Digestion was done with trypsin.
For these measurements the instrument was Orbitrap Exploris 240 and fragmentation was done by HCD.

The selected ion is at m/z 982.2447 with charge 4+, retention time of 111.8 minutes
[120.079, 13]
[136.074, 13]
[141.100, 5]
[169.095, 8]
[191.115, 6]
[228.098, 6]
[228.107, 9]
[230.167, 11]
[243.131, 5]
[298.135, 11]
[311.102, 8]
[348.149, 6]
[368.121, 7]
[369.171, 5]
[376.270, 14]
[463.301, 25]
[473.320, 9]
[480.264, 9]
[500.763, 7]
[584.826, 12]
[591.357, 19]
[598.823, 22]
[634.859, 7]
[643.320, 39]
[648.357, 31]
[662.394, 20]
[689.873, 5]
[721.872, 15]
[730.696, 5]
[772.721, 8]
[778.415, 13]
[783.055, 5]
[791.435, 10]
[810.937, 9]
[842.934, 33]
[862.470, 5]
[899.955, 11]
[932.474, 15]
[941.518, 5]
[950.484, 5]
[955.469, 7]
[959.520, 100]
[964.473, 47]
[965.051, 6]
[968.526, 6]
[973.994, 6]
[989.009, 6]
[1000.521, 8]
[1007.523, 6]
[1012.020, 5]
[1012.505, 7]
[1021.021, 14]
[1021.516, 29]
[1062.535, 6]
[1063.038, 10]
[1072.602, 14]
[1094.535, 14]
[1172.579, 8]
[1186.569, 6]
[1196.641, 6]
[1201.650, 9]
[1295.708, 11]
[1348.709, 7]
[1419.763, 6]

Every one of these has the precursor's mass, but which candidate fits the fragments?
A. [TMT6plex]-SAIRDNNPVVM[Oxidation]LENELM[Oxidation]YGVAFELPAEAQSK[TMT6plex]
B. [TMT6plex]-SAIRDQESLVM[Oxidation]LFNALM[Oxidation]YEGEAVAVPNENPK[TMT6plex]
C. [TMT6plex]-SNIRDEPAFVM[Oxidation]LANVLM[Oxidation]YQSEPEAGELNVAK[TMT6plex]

A fits best.

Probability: 0.99
Peak identities: 120.08 = imm F; 136.07 = imm Y; 141.10 = int PA-CO; 169.10 = int PA; 230.17 = cleaved tag; 243.13 = int LE; 298.14 = int PAE; 311.10 = int M[Oxidation]Y; 348.15 = int AFE; 368.12 = int M[Oxidation]YG; 369.17 = int PAEA; 376.27 = y1; 463.30 = y2; 473.32 = a3; 480.26 = y7++; 500.76 = b7++; 591.36 = y3; 598.82 = b9++; 648.36 = b10++; 662.39 = y4; 721.87 = b11++; 778.42 = b12++; 791.44 = y5; 842.93 = b13++; 862.47 = y6; 899.96 = b14++; 941.52 = y7-H2O; 955.47 = b15-H2O++; 959.52 = y7; 964.47 = b15++; 1000.52 = b7; 1012.02 = b16-H2O++; 1012.51 = b16-NH3++; 1021.02 = b16++; 1021.52 = b16++ isotope; 1072.60 = y8; 1094.54 = b17++; 1196.64 = b9; 1201.65 = y9; 1295.71 = b10; 1348.71 = y10